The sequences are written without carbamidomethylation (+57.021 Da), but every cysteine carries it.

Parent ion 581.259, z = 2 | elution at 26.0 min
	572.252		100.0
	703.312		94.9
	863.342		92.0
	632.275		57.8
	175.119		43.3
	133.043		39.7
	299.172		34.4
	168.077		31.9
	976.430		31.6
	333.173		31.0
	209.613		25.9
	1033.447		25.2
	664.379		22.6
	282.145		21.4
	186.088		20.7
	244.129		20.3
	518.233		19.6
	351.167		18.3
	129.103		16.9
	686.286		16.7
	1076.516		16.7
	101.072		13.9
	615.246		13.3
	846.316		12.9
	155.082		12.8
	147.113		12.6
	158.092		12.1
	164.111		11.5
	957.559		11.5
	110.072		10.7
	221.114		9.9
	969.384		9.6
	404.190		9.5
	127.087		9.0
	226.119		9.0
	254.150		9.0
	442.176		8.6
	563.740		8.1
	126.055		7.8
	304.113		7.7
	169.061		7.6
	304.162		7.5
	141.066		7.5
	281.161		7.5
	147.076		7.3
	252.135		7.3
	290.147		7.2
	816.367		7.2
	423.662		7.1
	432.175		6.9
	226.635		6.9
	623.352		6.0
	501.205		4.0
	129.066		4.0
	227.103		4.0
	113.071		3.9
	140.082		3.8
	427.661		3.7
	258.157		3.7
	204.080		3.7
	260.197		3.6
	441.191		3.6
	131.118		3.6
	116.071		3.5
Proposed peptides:
1. QGLCANNNDR (prob. 99%)
Calculated mass: 1160.4993 Da
Share of listed intensity explained: 68%
Species: Homo sapiens
Precursor neutral mass: 1160.503 Da
Stretches of unproven order: none
Peak assignments: precursor-H2O(2+) 572.252, y6 703.312, y7 863.342, y5 632.275, y1 175.119, imm(C(cam)) 133.043, b3 299.172, b2-H2O 168.077, y8 976.430, y9 1033.447, b3-NH3 282.145, b2 186.088, y4 518.233, y6-NH3 686.286, a1 101.072, y5-NH3 615.246, y7-NH3 846.316, a2 158.092, b9-H2O 969.384, y3 404.190, b4-NH3 442.176, b2-NH3 169.061, b3-H2O 281.161, y2 290.147, y7-NH3(2+) 423.662, y7(2+) 432.175, y4-NH3 501.205, b4-H2O 441.191

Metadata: The sample material stems from Homo sapiens. These are HCD spectra.